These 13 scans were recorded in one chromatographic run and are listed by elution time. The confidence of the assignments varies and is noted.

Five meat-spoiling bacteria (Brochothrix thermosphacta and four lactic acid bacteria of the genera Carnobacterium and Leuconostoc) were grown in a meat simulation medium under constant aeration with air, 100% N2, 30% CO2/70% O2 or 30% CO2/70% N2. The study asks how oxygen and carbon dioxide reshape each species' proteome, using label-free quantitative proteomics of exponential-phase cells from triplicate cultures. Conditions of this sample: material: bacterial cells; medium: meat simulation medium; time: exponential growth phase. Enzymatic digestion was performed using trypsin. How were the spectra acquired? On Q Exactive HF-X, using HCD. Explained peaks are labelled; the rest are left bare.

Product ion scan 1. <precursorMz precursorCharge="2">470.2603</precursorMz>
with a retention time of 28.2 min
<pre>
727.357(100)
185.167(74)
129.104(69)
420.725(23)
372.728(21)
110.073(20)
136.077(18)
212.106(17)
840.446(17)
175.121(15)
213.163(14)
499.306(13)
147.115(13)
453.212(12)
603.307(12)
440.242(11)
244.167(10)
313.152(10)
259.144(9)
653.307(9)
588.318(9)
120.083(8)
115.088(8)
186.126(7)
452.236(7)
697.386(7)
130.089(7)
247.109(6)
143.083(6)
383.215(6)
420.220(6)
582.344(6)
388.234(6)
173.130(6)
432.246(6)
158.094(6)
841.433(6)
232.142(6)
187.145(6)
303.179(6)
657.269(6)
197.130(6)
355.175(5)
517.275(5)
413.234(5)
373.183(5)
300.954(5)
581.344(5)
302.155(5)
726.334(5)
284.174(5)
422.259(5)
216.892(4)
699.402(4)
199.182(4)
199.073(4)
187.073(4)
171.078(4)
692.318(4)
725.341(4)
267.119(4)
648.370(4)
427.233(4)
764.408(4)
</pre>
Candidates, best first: no confident match

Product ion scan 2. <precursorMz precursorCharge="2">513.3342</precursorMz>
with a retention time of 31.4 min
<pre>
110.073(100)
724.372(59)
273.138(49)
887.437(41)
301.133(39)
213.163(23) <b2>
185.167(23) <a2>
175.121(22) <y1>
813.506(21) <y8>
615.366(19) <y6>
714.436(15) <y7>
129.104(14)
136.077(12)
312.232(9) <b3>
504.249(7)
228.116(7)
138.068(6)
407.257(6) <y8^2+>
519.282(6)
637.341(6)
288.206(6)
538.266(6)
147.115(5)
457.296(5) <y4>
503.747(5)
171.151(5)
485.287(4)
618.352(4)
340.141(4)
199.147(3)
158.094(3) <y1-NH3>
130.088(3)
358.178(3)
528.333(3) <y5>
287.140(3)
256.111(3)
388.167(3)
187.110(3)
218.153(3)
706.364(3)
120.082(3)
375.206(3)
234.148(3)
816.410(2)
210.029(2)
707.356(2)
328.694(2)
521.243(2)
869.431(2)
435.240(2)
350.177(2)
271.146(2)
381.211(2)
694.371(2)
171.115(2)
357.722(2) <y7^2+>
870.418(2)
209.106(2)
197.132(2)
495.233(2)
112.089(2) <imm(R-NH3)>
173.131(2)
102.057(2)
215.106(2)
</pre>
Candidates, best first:
1. VIVVSAPGKR, probability 99%
Modified residues: none
Chemical formula: C46H84N14O12
Error: +14.2 ppm
Probable second peptide in the scan: HYSVYAER, 2+, precursor 512.75. Ions: 301.13 -> b2, 375.21 -> y3, 388.17 -> b3, 538.27 -> y4, 637.34 -> y5, 724.37 -> y6, 887.44 -> y7

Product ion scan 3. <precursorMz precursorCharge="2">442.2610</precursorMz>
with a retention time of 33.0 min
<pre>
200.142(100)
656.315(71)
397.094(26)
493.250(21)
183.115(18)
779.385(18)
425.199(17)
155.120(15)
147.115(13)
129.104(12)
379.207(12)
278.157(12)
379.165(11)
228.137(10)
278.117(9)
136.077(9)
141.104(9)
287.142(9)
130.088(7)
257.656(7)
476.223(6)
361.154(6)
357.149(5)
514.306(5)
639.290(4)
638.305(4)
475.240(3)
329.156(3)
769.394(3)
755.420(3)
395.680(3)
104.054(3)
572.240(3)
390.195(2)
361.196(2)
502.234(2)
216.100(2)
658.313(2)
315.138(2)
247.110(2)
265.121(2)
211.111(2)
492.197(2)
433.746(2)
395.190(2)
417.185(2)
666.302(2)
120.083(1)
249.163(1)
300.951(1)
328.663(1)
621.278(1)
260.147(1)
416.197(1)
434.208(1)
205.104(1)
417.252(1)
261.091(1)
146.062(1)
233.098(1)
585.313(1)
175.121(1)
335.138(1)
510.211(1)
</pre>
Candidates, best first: not identified

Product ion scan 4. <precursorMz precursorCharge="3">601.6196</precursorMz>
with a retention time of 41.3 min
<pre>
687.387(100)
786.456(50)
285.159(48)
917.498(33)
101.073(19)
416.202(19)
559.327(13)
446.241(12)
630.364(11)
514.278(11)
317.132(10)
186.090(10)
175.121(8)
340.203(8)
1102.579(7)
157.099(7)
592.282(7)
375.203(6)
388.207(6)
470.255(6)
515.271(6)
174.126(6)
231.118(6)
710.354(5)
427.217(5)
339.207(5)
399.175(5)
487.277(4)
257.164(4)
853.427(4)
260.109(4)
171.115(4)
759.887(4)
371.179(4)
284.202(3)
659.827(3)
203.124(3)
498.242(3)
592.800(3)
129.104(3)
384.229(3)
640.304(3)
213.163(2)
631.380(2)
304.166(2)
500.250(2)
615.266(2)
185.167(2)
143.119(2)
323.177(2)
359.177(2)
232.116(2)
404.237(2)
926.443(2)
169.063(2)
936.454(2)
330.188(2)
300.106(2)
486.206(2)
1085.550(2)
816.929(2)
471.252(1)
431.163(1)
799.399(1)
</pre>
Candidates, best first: no confident match

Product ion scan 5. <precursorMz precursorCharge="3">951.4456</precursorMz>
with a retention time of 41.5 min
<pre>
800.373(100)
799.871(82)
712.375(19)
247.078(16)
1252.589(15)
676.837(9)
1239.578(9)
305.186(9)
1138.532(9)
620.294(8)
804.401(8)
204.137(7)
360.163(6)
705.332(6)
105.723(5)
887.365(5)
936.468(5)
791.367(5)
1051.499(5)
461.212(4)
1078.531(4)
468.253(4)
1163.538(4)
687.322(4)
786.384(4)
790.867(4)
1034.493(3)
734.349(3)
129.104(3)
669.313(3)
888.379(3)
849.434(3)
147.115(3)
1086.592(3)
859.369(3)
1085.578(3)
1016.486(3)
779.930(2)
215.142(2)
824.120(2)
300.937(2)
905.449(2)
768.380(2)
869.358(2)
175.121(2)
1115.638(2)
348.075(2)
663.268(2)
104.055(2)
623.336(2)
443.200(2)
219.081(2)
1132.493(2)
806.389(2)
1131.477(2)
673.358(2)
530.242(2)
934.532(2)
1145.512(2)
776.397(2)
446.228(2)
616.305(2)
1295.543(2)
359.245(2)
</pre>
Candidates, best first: none found

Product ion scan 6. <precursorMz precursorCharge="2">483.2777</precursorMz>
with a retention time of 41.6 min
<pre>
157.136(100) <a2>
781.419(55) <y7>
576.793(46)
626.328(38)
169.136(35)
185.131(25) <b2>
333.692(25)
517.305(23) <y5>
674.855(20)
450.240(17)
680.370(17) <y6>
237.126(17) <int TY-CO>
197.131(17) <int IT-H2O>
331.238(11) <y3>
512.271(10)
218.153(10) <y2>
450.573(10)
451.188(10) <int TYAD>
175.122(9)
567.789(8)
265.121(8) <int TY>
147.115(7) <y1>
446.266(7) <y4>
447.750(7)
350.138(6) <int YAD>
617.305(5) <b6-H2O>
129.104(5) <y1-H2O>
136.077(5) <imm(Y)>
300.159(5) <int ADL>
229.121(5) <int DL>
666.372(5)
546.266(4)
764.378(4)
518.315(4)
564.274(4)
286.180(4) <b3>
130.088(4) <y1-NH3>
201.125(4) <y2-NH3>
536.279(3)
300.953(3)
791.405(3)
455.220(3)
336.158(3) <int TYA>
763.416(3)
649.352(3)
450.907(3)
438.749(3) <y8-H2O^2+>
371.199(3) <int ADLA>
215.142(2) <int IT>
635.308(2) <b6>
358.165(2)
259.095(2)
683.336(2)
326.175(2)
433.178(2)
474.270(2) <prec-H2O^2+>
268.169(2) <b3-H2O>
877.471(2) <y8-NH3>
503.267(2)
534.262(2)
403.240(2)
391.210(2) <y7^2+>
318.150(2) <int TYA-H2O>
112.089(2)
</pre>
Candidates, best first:
1. AITYADLAK, probability 90%
Modified residues: none
Chemical formula: C44H72N10O14
Error: +18.5 ppm

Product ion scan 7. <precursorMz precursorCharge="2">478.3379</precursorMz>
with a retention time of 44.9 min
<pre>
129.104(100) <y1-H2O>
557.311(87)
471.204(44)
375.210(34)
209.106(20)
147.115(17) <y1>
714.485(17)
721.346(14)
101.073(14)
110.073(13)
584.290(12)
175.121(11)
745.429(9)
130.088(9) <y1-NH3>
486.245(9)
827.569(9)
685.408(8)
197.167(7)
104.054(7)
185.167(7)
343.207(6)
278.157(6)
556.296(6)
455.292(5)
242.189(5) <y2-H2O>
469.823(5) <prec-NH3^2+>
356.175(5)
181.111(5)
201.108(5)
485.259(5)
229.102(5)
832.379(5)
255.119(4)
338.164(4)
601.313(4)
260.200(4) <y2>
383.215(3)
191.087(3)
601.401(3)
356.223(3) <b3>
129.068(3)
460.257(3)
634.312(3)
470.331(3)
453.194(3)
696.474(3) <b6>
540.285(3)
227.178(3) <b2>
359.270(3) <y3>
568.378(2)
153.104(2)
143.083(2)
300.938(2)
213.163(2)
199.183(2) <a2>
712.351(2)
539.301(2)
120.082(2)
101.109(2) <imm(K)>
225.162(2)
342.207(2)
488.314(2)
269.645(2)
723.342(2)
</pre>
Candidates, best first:
1. ILEIKVLK, probability 60%

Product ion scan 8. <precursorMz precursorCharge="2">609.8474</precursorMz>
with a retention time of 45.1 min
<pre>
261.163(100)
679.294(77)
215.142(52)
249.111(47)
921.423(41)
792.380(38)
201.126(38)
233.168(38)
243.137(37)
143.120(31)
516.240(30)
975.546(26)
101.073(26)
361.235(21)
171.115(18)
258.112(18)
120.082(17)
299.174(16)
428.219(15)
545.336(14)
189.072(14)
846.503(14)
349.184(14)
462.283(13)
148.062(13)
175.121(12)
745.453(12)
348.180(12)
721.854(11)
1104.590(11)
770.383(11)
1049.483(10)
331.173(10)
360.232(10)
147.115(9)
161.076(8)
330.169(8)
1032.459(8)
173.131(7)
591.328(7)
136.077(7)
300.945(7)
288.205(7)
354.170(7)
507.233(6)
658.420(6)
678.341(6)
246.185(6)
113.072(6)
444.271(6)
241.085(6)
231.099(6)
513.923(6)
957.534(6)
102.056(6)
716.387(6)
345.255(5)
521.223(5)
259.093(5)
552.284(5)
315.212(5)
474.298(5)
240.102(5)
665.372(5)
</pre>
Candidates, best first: unknown

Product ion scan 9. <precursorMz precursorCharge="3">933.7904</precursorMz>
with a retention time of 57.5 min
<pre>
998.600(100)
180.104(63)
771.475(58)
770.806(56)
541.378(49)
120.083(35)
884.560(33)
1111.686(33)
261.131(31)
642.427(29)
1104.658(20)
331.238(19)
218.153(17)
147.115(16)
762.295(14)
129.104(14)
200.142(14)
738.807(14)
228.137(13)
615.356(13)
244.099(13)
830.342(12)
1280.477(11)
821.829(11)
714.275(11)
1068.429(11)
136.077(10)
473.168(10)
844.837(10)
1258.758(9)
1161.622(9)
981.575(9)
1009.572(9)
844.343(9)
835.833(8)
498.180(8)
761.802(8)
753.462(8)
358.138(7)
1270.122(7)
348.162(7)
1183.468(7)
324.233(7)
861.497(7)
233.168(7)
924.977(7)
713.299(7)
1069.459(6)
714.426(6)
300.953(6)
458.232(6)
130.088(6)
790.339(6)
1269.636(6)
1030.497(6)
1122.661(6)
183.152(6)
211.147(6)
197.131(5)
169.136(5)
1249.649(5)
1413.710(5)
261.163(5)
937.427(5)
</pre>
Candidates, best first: unknown

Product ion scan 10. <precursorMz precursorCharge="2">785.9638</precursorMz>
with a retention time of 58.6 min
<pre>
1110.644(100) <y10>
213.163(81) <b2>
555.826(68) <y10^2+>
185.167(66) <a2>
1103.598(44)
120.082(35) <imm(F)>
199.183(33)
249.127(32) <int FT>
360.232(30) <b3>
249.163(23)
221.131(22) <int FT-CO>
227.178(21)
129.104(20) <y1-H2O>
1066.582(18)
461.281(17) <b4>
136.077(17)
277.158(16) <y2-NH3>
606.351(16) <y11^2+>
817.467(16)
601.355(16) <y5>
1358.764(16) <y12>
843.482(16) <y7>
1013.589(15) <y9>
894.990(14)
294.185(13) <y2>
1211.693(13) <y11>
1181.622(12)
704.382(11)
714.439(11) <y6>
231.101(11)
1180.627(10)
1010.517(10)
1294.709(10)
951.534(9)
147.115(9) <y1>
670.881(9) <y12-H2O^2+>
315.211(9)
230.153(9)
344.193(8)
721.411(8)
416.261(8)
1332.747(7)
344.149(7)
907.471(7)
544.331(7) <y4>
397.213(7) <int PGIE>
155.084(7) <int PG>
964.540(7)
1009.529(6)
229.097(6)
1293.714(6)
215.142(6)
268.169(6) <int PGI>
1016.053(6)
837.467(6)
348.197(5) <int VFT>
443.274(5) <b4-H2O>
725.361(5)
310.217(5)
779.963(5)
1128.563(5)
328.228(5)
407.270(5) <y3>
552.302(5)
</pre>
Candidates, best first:
1. LVFTPGIEIGHIFK, probability 99%
Modified residues: none
Chemical formula: C77H119N17O18
Error: +13.5 ppm

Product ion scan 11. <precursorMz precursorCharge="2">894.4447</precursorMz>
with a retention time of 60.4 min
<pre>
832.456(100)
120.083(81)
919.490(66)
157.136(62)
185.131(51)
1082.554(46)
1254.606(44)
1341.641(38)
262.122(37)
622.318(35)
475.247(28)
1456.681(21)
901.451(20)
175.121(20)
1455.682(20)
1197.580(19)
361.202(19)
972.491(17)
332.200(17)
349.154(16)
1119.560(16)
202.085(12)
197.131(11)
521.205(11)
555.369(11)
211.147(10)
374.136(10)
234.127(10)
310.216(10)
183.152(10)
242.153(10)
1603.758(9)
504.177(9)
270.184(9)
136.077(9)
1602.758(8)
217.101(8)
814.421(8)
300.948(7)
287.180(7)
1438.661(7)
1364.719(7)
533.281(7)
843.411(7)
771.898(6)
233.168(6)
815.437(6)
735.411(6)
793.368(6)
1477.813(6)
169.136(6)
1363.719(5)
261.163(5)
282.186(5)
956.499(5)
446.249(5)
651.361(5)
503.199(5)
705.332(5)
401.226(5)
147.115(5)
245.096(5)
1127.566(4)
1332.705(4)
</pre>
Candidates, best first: unidentified

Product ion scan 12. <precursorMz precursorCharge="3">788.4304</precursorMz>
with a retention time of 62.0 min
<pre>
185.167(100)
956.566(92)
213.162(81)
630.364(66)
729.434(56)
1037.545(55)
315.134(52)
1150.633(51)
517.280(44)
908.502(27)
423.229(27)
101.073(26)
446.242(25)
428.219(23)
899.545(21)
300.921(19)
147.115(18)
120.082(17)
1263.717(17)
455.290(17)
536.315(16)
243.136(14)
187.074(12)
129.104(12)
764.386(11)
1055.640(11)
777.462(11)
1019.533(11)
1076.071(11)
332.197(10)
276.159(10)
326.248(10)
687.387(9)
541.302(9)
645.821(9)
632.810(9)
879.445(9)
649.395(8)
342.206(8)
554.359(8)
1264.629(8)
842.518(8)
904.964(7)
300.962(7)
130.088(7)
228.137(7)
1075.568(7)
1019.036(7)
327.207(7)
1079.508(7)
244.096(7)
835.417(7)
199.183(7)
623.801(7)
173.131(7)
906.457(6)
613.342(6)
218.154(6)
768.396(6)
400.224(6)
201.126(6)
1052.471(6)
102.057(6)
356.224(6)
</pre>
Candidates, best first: no confident match

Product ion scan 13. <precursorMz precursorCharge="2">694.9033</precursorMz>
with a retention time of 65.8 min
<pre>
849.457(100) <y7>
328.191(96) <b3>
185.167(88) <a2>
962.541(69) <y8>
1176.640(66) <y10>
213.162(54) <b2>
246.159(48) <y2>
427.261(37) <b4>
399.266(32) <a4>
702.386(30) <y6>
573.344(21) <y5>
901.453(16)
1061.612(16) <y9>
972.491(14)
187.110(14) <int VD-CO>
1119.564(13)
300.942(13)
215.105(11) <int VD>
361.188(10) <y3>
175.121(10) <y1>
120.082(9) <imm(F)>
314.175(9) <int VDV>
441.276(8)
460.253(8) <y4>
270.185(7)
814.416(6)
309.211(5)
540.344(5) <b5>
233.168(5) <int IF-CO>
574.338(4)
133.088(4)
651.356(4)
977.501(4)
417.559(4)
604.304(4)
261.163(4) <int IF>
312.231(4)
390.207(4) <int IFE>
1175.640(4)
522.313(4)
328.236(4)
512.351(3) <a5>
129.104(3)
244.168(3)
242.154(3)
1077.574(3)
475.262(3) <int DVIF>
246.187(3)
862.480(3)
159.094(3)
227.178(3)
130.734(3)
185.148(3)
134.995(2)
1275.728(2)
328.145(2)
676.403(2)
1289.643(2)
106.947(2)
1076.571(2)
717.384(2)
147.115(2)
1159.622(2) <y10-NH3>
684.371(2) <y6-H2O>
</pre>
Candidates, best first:
1. LVDVIFELVDAR, probability 99%
Modified residues: none
Chemical formula: C64H105N15O19
Error: +15.1 ppm